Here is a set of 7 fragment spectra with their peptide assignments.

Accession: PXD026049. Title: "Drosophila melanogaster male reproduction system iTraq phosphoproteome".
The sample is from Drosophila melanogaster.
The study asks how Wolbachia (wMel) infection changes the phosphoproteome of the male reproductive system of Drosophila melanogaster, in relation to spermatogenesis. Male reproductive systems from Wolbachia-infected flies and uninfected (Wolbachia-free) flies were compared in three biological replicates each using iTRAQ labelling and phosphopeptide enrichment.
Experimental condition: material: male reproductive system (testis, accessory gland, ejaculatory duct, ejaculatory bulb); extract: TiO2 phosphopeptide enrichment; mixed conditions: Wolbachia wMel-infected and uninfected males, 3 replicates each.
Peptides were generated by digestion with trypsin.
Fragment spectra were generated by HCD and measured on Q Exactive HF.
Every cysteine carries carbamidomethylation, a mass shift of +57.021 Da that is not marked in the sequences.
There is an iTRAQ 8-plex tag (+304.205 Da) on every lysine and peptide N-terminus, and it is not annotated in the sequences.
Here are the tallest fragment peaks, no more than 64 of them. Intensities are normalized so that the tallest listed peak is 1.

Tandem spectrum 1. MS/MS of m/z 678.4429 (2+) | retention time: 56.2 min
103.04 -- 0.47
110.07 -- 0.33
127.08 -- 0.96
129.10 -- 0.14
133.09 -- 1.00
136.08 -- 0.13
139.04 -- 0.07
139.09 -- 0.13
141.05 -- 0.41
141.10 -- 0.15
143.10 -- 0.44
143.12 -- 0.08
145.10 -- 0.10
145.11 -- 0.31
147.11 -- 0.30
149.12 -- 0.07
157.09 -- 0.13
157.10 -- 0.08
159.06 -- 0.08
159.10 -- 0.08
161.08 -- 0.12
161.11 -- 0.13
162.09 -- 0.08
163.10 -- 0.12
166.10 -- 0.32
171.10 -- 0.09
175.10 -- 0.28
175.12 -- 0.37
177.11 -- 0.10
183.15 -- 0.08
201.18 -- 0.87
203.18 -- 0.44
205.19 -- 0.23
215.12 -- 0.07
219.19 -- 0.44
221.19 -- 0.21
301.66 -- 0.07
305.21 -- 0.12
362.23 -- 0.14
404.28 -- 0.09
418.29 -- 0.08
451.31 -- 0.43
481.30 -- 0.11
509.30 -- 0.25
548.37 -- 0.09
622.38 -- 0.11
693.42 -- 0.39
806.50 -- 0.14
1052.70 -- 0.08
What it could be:
1. GFLAIVK (prob. 0.90)
Calculated mass: 1354.8798 Da; Protein: Annexin B9 (AnxB9, P22464); Residues: 242-248
Peak assignments: 305.21 -> intact tag, 362.23 -> b1, 451.31 -> y1, 481.30 -> a2, 509.30 -> b2, 622.38 -> b3, 693.42 -> b4, 806.50 -> b5

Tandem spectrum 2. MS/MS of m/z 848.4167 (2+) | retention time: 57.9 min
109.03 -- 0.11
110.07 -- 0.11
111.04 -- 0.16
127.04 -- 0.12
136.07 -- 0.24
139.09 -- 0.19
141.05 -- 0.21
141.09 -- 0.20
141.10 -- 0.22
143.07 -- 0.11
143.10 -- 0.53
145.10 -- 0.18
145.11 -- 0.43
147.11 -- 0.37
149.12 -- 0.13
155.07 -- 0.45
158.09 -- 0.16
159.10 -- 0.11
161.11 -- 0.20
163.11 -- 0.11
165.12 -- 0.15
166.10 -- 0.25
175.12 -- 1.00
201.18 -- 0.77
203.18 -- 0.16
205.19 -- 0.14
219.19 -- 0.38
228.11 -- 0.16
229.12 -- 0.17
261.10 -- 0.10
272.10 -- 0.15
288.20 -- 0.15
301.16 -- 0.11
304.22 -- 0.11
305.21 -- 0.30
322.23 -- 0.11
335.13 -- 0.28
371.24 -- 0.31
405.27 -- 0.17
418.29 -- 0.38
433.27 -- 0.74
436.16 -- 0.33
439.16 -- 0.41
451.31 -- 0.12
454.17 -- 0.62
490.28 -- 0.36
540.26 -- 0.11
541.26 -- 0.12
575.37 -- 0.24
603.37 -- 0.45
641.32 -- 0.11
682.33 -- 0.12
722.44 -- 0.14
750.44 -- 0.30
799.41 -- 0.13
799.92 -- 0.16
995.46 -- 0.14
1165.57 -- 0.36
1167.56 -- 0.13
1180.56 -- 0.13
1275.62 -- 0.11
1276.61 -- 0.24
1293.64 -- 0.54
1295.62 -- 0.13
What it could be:
1. QGLFPS[Phospho]FCSIR (prob. 0.85)
2. QGLFPSFCS[Phospho]IR (prob. 0.15)
Calculated mass: 1694.8158 Da
Peak assignments under the best match: 158.09 -> y1-NH3, 175.12 -> y1, 288.20 -> y2, 305.21 -> intact tag, 405.27 -> a1, 433.27 -> b1, 490.28 -> b2, 575.37 -> a3, 603.37 -> b3, 682.33 -> y5, 750.44 -> b4, 799.41 -> precursor-H3PO4++, 799.92 -> precursor-H3PO4++ isotope, 995.46 -> y8-H3PO4, 1165.57 -> y10-H3PO4

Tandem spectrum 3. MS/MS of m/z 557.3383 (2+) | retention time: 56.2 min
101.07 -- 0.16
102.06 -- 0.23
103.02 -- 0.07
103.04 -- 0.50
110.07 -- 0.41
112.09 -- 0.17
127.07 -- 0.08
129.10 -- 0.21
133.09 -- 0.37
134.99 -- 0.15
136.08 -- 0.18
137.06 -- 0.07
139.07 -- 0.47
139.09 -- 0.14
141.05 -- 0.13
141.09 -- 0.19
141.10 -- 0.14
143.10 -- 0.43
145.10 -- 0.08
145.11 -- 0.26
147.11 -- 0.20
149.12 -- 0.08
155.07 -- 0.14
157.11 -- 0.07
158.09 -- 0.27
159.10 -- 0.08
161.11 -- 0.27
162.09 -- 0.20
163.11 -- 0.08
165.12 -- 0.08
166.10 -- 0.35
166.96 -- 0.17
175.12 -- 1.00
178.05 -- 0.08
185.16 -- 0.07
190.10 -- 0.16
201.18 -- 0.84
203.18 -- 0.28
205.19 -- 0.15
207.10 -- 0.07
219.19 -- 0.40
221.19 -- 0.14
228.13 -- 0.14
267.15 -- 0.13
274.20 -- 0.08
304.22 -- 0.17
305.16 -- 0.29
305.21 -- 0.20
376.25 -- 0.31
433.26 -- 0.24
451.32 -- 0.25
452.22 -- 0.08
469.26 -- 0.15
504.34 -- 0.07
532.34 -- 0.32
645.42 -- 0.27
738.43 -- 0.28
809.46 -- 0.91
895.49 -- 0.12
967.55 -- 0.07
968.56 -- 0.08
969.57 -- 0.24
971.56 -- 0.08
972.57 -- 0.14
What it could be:
1. AGVIFFR (prob. 0.95)
Calculated mass: 1112.6649 Da
Peak assignments: 112.09 -> immonium R-NH3, 157.11 -> y1-H2O, 158.09 -> y1-NH3, 175.12 -> y1, 305.16 -> y2-NH3, 305.21 -> intact tag, 376.25 -> b1, 433.26 -> b2, 452.22 -> y3-NH3, 469.26 -> y3, 504.34 -> a3, 532.34 -> b3, 645.42 -> b4, 738.43 -> y6

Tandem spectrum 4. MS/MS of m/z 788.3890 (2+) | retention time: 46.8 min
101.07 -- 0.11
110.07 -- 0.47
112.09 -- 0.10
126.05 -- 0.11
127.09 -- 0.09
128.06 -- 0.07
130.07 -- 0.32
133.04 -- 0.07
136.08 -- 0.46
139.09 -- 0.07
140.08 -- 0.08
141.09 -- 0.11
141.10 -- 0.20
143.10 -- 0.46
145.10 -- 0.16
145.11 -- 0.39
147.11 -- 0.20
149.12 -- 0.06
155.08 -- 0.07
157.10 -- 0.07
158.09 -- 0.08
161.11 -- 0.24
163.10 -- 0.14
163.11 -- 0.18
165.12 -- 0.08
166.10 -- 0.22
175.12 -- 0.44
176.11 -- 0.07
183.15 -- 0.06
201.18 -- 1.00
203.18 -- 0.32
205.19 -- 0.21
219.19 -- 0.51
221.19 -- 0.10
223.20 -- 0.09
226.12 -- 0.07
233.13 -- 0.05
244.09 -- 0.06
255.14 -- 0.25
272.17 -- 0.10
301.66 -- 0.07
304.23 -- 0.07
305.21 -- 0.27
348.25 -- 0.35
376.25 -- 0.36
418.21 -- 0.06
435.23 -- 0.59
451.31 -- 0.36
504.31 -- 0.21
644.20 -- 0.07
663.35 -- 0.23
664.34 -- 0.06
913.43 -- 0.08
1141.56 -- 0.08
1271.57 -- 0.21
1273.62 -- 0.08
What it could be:
1. AQMYDLDYPR (prob. 0.99)
Calculated mass: 1574.7706 Da
Peak assignments: 101.07 -> immonium Q, 112.09 -> immonium R-NH3, 136.08 -> immonium Y, 158.09 -> y1-NH3, 175.12 -> y1, 255.14 -> y2-NH3, 272.17 -> y2, 348.25 -> a1, 376.25 -> b1, 418.21 -> y3-NH3, 435.23 -> y3, 504.31 -> b2, 663.35 -> y5, 913.43 -> b5, 1141.56 -> b7

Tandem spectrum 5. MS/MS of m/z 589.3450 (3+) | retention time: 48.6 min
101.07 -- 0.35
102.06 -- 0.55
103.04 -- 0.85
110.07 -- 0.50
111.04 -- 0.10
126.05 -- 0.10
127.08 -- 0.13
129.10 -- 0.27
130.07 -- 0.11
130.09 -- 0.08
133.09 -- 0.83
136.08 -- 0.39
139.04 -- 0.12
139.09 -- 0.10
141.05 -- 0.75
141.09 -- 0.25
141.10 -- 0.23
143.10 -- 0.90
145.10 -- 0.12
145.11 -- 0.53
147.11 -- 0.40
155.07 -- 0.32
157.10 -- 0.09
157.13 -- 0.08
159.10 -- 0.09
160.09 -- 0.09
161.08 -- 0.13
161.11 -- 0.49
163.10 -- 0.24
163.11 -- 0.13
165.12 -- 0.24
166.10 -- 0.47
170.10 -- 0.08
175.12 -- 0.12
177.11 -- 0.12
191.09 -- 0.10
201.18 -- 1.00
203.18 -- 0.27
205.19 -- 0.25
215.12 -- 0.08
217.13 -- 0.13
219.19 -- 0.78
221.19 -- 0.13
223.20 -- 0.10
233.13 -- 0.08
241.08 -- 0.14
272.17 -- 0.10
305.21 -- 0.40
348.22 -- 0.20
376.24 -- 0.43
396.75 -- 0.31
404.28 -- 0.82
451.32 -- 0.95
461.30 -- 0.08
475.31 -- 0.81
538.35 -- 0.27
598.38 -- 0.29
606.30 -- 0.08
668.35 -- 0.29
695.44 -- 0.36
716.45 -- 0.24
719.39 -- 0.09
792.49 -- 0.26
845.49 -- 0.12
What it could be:
1. VALQEEPPFK (prob. 0.99)
Calculated mass: 1765.0235 Da; Protein: MICOS complex subunit Mic60 (Mitofilin, P91928); Residues: 114-123
Peak assignments: 101.07 -> immonium Q, 102.06 -> immonium E, 305.21 -> intact tag, 348.22 -> y3++, 396.75 -> y4++, 404.28 -> b1, 451.32 -> y1, 475.31 -> b2, 598.38 -> y2, 695.44 -> y3, 716.45 -> b4, 792.49 -> y4, 845.49 -> b5

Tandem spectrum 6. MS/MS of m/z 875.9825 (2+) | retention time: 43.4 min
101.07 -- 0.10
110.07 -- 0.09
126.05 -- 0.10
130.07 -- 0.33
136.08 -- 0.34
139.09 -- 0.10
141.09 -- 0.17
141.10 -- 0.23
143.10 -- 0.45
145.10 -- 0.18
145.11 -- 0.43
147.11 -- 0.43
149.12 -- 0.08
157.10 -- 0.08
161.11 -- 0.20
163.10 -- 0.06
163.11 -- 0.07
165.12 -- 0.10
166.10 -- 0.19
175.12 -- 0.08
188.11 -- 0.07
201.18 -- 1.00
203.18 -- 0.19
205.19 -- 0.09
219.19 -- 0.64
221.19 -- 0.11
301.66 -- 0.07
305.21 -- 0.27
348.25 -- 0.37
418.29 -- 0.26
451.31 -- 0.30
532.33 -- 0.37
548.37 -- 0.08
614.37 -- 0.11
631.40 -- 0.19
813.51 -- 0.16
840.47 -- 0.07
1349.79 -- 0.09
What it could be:
1. INVVT[Phospho]PEYK (prob. 0.99)
Calculated mass: 1749.9528 Da; Protein: AB hydrolase-1 domain-containing protein (Dmel\CG17097, E2QCS7); Residues: 697-705
Peak assignments: 136.08 -> immonium Y, 305.21 -> intact tag, 418.29 -> b1, 451.31 -> y1, 532.33 -> b2, 614.37 -> y2, 631.40 -> b3, 840.47 -> y4

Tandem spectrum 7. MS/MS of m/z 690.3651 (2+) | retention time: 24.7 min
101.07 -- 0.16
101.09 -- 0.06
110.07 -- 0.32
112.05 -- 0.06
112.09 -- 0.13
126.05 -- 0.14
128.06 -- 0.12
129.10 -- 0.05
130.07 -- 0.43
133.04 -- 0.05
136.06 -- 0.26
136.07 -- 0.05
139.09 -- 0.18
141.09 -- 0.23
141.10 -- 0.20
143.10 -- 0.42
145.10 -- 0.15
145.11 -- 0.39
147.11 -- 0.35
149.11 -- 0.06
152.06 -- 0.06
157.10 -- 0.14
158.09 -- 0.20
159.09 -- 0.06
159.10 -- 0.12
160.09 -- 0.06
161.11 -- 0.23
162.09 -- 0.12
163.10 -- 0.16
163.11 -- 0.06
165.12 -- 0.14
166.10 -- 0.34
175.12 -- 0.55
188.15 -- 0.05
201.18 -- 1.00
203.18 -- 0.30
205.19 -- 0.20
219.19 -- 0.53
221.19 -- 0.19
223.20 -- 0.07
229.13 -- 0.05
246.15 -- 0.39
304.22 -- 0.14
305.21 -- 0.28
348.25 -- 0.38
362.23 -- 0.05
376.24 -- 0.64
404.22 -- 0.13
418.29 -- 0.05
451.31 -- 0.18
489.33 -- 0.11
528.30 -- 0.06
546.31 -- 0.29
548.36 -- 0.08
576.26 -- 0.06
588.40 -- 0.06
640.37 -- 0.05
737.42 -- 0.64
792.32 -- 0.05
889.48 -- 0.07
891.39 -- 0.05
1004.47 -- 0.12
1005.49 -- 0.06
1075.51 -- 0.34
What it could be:
1. ALVCEQEAR (prob. 0.99)
Calculated mass: 1378.7182 Da
Peak assignments: 101.07 -> immonium Q, 112.09 -> immonium R-NH3, 133.04 -> immonium C(cam), 158.09 -> y1-NH3, 175.12 -> y1, 229.13 -> y2-NH3, 246.15 -> y2, 348.25 -> a1, 376.24 -> b1, 489.33 -> b2, 588.40 -> b3, 792.32 -> y6, 891.39 -> y7, 1004.47 -> y8